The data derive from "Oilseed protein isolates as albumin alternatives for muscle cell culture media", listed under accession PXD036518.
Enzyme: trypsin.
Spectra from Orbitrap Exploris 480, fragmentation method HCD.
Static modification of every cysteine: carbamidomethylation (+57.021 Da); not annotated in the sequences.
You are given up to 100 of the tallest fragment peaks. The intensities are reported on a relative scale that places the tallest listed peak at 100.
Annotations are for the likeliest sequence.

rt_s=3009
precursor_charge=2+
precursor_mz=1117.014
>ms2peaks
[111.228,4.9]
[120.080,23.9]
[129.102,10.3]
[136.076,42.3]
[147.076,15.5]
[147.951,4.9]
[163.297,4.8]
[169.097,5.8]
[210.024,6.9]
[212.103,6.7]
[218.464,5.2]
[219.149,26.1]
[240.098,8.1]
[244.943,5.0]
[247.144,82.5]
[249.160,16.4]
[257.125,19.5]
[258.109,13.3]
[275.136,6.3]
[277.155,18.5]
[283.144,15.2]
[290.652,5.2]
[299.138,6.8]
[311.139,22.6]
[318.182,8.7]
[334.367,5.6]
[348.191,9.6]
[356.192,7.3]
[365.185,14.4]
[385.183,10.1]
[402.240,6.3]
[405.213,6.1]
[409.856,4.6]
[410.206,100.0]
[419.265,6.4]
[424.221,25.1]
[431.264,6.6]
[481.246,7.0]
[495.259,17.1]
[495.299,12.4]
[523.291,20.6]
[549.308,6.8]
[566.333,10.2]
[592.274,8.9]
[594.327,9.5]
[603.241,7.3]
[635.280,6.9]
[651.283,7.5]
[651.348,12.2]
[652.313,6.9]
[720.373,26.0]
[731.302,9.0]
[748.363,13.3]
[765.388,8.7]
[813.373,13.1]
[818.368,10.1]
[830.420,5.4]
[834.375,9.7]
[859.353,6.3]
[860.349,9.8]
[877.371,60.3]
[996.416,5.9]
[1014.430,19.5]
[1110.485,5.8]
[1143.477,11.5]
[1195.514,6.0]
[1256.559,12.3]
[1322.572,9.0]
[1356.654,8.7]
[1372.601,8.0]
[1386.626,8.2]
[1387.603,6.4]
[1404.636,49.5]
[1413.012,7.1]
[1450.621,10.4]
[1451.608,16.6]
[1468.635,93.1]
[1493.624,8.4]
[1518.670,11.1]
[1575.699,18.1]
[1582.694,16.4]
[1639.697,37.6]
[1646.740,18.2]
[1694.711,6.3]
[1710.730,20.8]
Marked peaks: 410.206 -> b3 | 1468.635 -> y12 | 247.144 -> b2 | 877.371 -> y7 | 1404.636 -> y12-CH4SO | 136.076 -> immonium Y | 1639.697 -> y14 | 219.149 -> a2 | 424.221 -> internal FYL | 120.080 -> immonium F | 311.139 -> internal FY | 1710.730 -> y15 | 523.291 -> b4 | 257.125 -> y2-H2O | 1014.430 -> y8 | 277.155 -> internal YL | 1646.740 -> y15-CH4SO | 1575.699 -> y14-CH4SO | 495.259 -> internal FYLA | 1451.608 -> y12-NH3 | 249.160 -> internal YL-CO | 1582.694 -> y13 | 147.076 -> y1 | 283.144 -> internal FY-CO | 258.109 -> y2-NH3 | 748.363 -> b7-NH3 | 813.373 -> y7-CH4SO | 495.299 -> a4 | 1256.559 -> y10 | 651.348 -> b6 | 1143.477 -> y9 | 1518.670 -> y13-CH4SO | 1450.621 -> y12-H2O | 566.333 -> a5 | 385.183 -> y3-H2O | 860.349 -> y7-NH3 | 348.191 -> internal YLA | 594.327 -> b5 | 731.302 -> internal PETM(+15.99)QQ | 592.274 -> internal PDIEH | 765.388 -> b7 | 1356.654 -> b12 | 651.283 -> y5 | 603.241 -> internal PETM(+15.99)Q | 356.192 -> internal LAGN | 212.103 -> internal NP | 859.353 -> y7-H2O | 275.136 -> y2 | 405.213 -> internal YLAG | 996.416 -> y8-H2O
Leading candidate: VFYLAGNPDIEHPETM(+15.99)QQQ
ID confidence: 80%
Could also be: VFYLAGNPDIEHP(+15.99)ETMQQQ - 15%
The doubt is over which residue is modified.